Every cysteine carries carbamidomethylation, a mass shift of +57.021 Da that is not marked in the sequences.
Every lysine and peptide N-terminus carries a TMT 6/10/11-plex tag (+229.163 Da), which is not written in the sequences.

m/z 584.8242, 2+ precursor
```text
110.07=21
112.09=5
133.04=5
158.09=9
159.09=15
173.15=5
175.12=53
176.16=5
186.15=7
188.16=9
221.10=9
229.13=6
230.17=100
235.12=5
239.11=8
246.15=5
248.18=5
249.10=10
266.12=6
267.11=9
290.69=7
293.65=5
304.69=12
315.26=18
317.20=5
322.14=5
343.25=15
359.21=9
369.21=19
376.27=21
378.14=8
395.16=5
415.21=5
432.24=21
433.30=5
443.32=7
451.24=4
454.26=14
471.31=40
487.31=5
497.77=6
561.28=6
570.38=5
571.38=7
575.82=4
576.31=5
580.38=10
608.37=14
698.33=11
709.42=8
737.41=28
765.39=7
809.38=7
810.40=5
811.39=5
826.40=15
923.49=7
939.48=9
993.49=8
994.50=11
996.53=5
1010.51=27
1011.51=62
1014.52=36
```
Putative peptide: IQHEWAR, 80%; alternatively LQHEWAR, 20%
What each peak is (best match): 110.07 [Imm-H]; 112.09 [Imm-R-NH3]; 158.09 [y1-NH3]; 159.09 [Imm-W]; 175.12 [y1]; 229.13 [y2-NH3]; 230.17 [tag ion]; 246.15 [y2]; 249.10 [internal HE-H2O]; 266.12 [internal QH]; 267.11 [internal HE]; 315.26 [a1]; 343.25 [b1]; 369.21 [b4 2+]; 395.16 [internal QHE]; 415.21 [y3-NH3]; 432.24 [y3]; 443.32 [a2]; 471.31 [b2]; 497.77 [b6 2+]; 561.28 [y4]; 575.82 [p-H2O 2+]; 576.31 [p-NH3 2+]; 580.38 [a3]; 608.37 [b3]; 698.33 [y5]; 709.42 [a4]; 737.41 [b4]; 826.40 [y6]; 923.49 [b5]

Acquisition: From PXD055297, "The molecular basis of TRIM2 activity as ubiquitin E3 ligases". The study covers Homo sapiens and Mus musculus. Sample conditions: method: TMT isobaric labelling, high pH reversed-phase fractionation, nanoLC-MS/MS DDA; fraction: fraction 10. Proteins were subjected to digestion with trypsin. The peptide ions were fragmented by HCD.